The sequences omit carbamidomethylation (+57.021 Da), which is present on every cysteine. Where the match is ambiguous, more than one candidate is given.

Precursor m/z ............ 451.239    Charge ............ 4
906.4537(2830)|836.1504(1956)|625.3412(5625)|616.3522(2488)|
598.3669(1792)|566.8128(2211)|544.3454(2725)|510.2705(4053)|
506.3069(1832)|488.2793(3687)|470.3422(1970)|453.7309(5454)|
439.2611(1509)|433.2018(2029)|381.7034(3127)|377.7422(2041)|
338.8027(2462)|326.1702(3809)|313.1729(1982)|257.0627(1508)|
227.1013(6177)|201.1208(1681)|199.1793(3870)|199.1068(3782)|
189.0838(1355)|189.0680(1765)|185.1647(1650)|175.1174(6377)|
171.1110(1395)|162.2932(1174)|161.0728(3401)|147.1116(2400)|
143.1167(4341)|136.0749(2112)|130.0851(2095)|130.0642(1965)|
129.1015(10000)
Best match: GMGVPEVLLSGHHEAIR
Confidence in the match: 0.99
Elemental formula: C78H128N24O23S | Calculated monoisotopic mass: 1800.9305 Da | Intensity explained: 42% | Backbone bonds with an ion: 9 of 16 | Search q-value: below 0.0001 | Organism: Nitrospira moscoviensis | Measured neutral mass: 1800.927 Da
Identified fragments: 175.1174 is y1 +R; 488.2793 is y4 +EAI; 625.3412 is y5 +H; 313.1729 is y5^2; 381.7034 is y6^2 +H; 906.4537 is y8 +SG; 453.7309 is y8^2; 510.2705 is y9^2 +L; 566.8128 is y10^2 +L; 616.3522 is y11^2 +V; 189.0680 is b2 +GM; 161.0728 is a2; 326.1702 is internal VPE

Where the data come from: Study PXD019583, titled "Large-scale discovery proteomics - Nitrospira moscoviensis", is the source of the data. Species sampled: Nitrospira moscoviensis. Sample details: run type: fraction series; strain: M-1; genome: NZ_CP011801.1; material: cells; medium: NOB mineral salts medium with nitrite; setting: membrane bioreactor, steady state; extract: soluble protein fraction, high pH reversed-phase fractionated; fraction: high pH fraction 6. The sample was digested using trypsin. Spectra from Q Exactive.